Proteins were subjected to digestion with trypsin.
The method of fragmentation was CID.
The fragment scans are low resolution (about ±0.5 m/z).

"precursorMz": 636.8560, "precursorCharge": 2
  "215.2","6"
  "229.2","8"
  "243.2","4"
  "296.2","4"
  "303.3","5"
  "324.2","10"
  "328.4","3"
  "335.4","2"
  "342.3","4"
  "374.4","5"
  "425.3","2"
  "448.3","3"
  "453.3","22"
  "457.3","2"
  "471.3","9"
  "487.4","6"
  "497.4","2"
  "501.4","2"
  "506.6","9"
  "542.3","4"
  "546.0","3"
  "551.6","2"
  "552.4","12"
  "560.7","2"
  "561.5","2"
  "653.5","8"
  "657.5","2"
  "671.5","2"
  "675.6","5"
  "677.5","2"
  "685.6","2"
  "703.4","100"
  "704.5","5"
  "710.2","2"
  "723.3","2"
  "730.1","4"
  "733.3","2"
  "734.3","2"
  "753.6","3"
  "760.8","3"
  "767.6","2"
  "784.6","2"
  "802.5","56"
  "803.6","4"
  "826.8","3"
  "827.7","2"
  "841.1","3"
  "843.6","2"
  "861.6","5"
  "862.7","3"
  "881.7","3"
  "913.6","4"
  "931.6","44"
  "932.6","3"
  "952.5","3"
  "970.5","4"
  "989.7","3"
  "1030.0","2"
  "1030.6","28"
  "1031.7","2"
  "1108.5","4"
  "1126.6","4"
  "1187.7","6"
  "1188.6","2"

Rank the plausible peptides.
EIVEVTDLAGVK, 99%

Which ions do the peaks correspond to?
303.3: y3, 374.4: y4, 487.4: y5, 703.4: y7, 802.5: y8, 931.6: y9, 1030.6: y10, 243.2: b2, 342.3: b3, 471.3: b4, 671.5: b6, 970.5: b9, 229.2: y2-NH3, 784.6: y8-H2O, 913.6: y9-H2O, 324.2: b3-H2O, 453.3: b4-H2O, 552.4: b5-H2O, 653.5: b6-H2O, 215.2: a2, 542.3: a5, 704.5: y7 iso1, 803.6: y8 iso1, 932.6: y9 iso1, 1031.7: y10 iso1